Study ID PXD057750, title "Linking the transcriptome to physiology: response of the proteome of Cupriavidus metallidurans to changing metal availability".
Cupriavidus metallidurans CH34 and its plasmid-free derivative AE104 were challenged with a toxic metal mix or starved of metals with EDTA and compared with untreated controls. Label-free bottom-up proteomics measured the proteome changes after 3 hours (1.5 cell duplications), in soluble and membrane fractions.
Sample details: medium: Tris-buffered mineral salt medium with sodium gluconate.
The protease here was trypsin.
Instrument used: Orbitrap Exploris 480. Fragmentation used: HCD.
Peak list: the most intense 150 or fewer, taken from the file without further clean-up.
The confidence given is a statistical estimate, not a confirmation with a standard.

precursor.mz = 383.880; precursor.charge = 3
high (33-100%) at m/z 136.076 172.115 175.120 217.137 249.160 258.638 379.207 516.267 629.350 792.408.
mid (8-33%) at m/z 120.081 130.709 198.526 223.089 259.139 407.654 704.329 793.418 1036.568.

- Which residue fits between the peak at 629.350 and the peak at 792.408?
  Gap: 163.058 | Match: tyrosine (Y) | Residue mass: 163.063

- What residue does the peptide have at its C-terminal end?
  Arginine (R).

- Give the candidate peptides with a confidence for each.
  {"MLLYLHGFR": "confident, 99%"}

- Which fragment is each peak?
  * 175.12 = y1+ +R
* 379.21 = y3+ +GF
* 516.27 = y4+ +H
* 258.64 = y4++
* 629.35 = y5+ +L
* 792.41 = y6+ +Y
* 217.14 = a2+
* 120.08 = immonium F
* 136.08 = immonium Y
* 259.14 = y4++ 13C
* 793.42 = y6+ 13C

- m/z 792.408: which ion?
  Ion y6+ is the peak at m/z 792.408: the last 6 residues (YLHGFR), charge 1+.

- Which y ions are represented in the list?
  y1, y3, y4, y5 and y6.